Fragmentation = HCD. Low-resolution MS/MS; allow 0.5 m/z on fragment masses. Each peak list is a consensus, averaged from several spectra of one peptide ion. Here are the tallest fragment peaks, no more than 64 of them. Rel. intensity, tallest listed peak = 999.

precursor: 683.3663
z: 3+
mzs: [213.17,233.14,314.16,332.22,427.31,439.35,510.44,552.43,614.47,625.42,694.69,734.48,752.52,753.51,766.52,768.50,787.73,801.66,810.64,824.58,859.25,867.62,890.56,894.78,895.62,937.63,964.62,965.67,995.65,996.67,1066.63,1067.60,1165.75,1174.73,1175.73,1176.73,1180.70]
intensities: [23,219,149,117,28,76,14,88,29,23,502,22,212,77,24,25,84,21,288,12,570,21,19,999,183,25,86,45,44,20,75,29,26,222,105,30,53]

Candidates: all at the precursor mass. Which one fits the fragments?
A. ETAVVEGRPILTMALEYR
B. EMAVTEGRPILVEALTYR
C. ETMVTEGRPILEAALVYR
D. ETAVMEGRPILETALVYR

Best fit: B
Number of matched b and y ions: 5 for A, 10 for B, 2 for C and 5 for D.

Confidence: 99%
Fragment annotation: 233.14 [a2], 314.16 [b3-H2O], 332.22 [b3], 439.35 [y3], 552.43 [y4], 694.69 [y12^2], 734.48 [y6-H2O], 752.52 [y6], 753.51 [y6 13C], 859.25 [y15^2], 894.78 [y16^2], 937.63 [b17^2], 964.62 [y8], 965.67 [y8 13C], 1066.63 [b10-H2O], 1174.73 [y10], 1175.73 [y10 13C], 1180.70 [b11-NH3]